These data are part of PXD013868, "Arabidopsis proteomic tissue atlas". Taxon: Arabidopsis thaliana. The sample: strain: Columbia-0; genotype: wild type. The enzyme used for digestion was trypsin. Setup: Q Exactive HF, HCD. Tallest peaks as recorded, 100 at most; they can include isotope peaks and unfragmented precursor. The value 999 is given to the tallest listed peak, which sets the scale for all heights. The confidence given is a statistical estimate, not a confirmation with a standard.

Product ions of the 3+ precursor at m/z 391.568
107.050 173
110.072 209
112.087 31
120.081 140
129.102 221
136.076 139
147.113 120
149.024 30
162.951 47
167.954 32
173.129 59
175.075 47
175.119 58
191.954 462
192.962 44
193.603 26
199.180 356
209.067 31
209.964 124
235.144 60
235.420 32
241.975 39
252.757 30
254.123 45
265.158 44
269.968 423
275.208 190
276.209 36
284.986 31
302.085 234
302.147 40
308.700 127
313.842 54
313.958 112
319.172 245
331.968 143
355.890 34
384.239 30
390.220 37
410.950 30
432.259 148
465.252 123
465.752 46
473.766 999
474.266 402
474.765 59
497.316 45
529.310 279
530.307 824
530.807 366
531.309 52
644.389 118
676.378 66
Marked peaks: 175.119 [y1+]; 319.172 [y3+]; 432.259 [y4+]; 529.310 [y5+]; 265.158 [y5++]; 676.378 [y6+]; 473.766 [y8++]; 530.307 [y9++]; 497.316 [b4+]; 644.389 [b5+]; 302.147 [y3-NH3+]; 465.252 [y8-NH3++]; 199.180 [a2+]; 112.087 [imm R-NH3]; 120.081 [imm F]; 465.752 [y8-NH3++ 13C]; 474.266 [y8++ 13C]; 474.765 [y8++ 13C2]; 530.807 [y9++ 13C]; 531.309 [y9++ 13C2]
Interpretation: IINRFPIGSR, almost certain
PTMs: none | Calculated mass: 1171.6826 Da | Bonds covered: 7 of 9 | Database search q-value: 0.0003 | Observed mass: 1171.682 Da | Stretches of unproven order: N3-R4, G8-S9